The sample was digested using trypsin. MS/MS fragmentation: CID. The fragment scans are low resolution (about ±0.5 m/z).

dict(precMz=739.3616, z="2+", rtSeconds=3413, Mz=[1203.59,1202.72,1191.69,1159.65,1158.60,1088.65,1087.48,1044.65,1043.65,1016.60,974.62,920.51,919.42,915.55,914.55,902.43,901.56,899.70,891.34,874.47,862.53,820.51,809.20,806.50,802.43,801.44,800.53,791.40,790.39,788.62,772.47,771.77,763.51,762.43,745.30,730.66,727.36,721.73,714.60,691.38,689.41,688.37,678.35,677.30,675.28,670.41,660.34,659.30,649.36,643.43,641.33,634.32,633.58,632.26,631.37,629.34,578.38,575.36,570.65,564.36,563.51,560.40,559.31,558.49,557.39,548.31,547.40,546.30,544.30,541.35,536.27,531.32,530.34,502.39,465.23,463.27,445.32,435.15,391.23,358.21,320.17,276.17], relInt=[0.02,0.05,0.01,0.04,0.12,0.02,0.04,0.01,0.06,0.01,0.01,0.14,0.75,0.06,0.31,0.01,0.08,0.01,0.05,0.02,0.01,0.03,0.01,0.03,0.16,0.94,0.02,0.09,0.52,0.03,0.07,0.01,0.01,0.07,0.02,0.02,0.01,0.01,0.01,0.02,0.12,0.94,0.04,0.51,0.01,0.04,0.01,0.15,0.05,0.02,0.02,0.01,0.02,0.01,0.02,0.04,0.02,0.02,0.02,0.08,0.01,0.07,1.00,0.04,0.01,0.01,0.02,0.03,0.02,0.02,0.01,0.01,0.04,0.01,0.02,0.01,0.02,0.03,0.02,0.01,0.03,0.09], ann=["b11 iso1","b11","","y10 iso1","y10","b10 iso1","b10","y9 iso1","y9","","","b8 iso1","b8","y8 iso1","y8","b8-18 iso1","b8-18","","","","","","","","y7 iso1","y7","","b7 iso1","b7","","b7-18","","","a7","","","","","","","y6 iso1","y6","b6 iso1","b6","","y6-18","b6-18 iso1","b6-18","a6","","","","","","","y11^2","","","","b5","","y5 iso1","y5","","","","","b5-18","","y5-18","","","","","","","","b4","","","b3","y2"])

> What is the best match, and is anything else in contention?
GYVDEIIEPADTR (99%)

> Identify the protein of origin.
Acetyl-CoA carboxylase, carboxyltransferase component (SAMN02745229_02303, A0A1M5ZIK5, Butyrivibrio fibrisolvens), residues 436 to 448.